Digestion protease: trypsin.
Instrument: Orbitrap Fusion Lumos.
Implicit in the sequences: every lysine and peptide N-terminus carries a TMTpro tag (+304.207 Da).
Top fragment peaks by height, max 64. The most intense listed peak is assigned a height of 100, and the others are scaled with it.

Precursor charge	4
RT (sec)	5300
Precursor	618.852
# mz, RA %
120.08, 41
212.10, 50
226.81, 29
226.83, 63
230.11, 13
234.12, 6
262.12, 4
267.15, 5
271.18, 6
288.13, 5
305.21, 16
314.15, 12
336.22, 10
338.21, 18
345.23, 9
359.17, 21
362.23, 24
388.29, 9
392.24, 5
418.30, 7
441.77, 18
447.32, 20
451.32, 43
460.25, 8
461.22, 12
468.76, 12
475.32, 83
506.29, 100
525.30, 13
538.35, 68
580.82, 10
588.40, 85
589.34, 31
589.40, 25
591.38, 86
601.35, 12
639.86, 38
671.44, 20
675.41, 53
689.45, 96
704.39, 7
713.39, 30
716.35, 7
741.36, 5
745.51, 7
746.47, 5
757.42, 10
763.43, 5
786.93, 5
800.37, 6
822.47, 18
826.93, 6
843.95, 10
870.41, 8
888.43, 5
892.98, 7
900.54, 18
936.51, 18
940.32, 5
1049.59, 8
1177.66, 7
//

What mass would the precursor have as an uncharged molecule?
With 1.00728 as the proton mass, (m/z − 1.00728) × 4 = 2471.379 Da.

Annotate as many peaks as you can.
451.32: y1 +K, 538.35: y2 +S, 675.41: y3 +H, 338.21: y3^2+, 822.47: y4 +F, 936.51: y5 +N, 468.76: y5^2+, 1049.59: y6 +L, 525.30: y6^2+, 1177.66: y8 +GA, 589.34: y8^2+, 639.86: y9^2+ +T, 713.39: y10^2+ +F, 786.93: y11^2+ +F, 843.95: y12^2+ +N, 704.39: y16^3+, 362.23: b1 +G, 475.32: b2 +I, 588.40: b3 +L, 689.45: b4 +T, 900.54: b6 +PN, 460.25: y5-NH3^2+, 580.82: y8-NH3^2+, 671.44: b4-H2O, 447.32: a2, 212.10: internal PN, 230.11: internal TGA, 234.12: internal NF-CO, 262.12: internal NF, 359.17: internal PNF, 120.08: imm(F), 305.21: whole tag

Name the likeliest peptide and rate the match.
GILTPNFFTGALNFHSK (confident, 99%)